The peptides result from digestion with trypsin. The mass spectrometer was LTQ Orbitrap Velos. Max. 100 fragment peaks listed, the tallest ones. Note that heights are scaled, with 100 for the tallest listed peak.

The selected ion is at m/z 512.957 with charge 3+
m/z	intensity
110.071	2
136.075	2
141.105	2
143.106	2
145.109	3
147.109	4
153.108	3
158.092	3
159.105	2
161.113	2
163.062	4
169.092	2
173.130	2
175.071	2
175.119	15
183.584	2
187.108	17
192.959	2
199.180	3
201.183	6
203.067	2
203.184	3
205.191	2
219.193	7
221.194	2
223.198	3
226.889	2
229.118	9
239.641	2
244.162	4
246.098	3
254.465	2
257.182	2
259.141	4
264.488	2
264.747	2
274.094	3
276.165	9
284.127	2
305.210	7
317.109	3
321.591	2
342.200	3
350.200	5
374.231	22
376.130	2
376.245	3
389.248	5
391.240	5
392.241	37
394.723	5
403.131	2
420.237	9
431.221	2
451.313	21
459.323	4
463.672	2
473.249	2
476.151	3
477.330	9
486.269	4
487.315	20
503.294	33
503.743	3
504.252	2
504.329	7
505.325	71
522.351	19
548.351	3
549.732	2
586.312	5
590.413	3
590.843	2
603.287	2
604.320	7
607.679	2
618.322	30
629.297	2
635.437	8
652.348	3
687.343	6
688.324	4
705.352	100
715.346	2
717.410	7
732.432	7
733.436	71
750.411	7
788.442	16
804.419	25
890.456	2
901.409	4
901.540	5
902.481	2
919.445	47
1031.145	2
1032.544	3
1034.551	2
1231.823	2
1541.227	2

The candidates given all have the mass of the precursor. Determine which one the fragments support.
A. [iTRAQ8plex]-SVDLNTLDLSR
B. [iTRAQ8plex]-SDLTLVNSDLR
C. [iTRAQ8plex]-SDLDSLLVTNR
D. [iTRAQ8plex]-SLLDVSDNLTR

Choose D, [iTRAQ8plex]-SLLDVSDNLTR. How many b and y ions does each candidate match? 2 for A, 2 for B, 2 for C and 13 for D.

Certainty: firm
Peak annotations: 175.119 y1, 276.165 y2, 389.248 y3, 503.294 y4, 618.322 y5, 705.352 y6, 804.419 y7, 919.445 y8, 1032.544 y9, 392.241 b1, 505.325 b2, 733.436 b4, 1034.551 b7, 158.092 y1-NH3, 259.141 y2-NH3, 486.269 y4-NH3, 687.343 y6-H2O, 688.324 y6-NH3, 487.315 b2-H2O, 901.540 b6-H2O, 477.330 a2, 590.413 a3, 175.071 internal-SD-CO, 187.108 internal-VS, 203.067 internal-SD, 229.118 internal-LD, 317.109 internal-SDN, 342.200 internal-LLD, 305.210 whole tag